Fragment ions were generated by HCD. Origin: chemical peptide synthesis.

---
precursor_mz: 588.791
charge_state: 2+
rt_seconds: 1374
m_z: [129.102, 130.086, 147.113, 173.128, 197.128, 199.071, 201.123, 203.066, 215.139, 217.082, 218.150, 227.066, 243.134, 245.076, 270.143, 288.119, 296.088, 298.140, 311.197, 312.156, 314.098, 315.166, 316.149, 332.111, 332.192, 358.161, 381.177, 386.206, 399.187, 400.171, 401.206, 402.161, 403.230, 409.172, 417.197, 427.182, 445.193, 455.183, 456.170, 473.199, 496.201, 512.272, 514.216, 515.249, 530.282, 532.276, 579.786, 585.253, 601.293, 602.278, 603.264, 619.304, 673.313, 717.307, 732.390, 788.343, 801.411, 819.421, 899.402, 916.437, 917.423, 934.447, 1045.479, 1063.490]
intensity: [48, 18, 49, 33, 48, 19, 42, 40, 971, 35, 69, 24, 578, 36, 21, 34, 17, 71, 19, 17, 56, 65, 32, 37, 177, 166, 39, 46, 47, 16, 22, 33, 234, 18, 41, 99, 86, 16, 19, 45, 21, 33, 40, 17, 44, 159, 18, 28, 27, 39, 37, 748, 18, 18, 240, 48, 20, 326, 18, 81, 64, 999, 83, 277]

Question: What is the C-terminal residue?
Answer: That is lysine (K).

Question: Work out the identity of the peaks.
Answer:
y1: 147.113
y2: 218.150
y3: 332.192
y4: 403.230
y5: 532.276
y6: 619.304
y7: 732.390
y8: 819.421
y9: 934.447
y10: 1063.490
b2: 243.134
b3: 358.161
b4: 445.193
y1-H2O: 129.102
y1-NH3: 130.086
y2-NH3: 201.123
y3-NH3: 315.166
y4-NH3: 386.206
y5-NH3: 515.249
y6-H2O: 601.293
y6-NH3: 602.278
y8-H2O: 801.411
y8-H2O++: 401.206
y9-H2O: 916.437
y9-NH3: 917.423
y10-H2O: 1045.479
b4-H2O: 427.182
a2: 215.139
a4: 417.197
prec-H2O++: 579.786
int SE-H2O: 199.071
int DS: 203.066
int SE: 217.082
int ED-H2O: 227.066
int ED: 245.076
int SEA: 288.119
int DSL-H2O: 298.140
int EDS-H2O: 314.098
int DSL: 316.149
int EDS: 332.111
int SEAN: 402.161

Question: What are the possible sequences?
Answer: LEDSLSEANAK - 0.99

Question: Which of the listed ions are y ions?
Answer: y1, y2, y3, y4, y5, y6, y7, y8, y9 and y10.

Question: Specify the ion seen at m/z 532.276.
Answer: The peak at m/z 532.276 is assigned to y5, which represents the last 5 residues (EANAK), charge 1+.

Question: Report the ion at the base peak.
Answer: The ion at m/z 934.447 is y9, corresponding to the last 9 residues (DSLSEANAK), charge 1+.

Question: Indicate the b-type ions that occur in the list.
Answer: b2, b3 and b4.